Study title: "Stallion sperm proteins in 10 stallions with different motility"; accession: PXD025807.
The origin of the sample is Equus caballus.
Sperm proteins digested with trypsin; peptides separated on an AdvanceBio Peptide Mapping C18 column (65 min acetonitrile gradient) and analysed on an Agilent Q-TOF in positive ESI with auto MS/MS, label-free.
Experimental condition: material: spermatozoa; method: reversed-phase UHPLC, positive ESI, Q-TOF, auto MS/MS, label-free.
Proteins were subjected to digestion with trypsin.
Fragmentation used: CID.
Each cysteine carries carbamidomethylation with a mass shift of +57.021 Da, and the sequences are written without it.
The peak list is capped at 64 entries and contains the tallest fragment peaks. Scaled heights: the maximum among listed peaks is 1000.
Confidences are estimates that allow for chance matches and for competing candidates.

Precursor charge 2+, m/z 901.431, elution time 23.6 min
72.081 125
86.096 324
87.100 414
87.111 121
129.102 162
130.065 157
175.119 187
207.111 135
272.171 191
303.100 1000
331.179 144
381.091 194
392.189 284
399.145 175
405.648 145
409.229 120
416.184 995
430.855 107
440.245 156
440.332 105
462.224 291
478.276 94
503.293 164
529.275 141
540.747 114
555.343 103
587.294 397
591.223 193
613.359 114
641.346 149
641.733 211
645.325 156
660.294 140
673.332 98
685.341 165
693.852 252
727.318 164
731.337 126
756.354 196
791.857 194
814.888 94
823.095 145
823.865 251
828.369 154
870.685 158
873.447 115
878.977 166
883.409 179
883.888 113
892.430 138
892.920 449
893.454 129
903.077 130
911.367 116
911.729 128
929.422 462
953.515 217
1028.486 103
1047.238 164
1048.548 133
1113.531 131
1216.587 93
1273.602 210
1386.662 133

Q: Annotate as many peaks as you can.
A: y1 +R = 175.12 | y2 +P = 272.17 | y3 +H = 409.23 | y6 +SCA = 727.32 | y7 +T = 828.37 | y8 +T = 929.42 | y9 +V = 1028.49 | y11 +ST = 1216.59 | y12 +G = 1273.60 | y13 +L = 1386.66 | y13 2+ = 693.85 | b2 +(+42.01)-ME = 303.10 | b3 +L = 416.18 | b4 +L = 529.28 | b6 +GS = 673.33 | b8 +TV = 873.45 | y13-NH3 2+ = 685.34 | b7-H2O = 756.35 | a6 = 645.33 | p-H2O 2+ = 892.43 | p-NH3 2+ = 892.92 | immonium V = 72.08 | immonium L/I = 86.10

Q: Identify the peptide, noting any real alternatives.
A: (+42.01)-MELLGSTVTTSCAHPR
Confidence: almost certain

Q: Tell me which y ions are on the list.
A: y1, y2, y3, y6, y7, y8, y9, y11, y12 and y13.